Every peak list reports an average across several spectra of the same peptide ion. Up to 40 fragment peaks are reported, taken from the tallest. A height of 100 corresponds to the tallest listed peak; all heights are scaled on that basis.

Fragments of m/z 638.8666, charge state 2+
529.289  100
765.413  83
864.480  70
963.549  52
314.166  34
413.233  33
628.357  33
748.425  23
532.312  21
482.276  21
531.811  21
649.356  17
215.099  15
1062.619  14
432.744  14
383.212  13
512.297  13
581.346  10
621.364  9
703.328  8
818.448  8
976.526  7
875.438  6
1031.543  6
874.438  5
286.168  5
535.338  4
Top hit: DVVVVHVPEGVK [99%]
PTMs: none
Formula: C58H97N15O17
Intensity explained: 94%
Bonds covered: 8 of 11
Peak assignments: b_2+ at 215.099, a_3+ at 286.168, b_3+ at 314.166, y_7++ at 383.212, b_4+ at 413.233, y_8++ at 432.744, y_9++ at 482.276, b_5+ at 512.297, y_5+ at 529.289, y_10++ at 531.811, y_10++ isotope at 532.312, y_11++ at 581.346, a_6+ at 621.364, y_6+ at 628.357, b_6+ at 649.356, b_7+ at 748.425, y_7+ at 765.413, y_8+ at 864.480, y_9+ at 963.549, b_10+ at 1031.543, y_10+ at 1062.619

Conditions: The analysed material came from Zea mays. Tandem mass spectra were obtained by CID.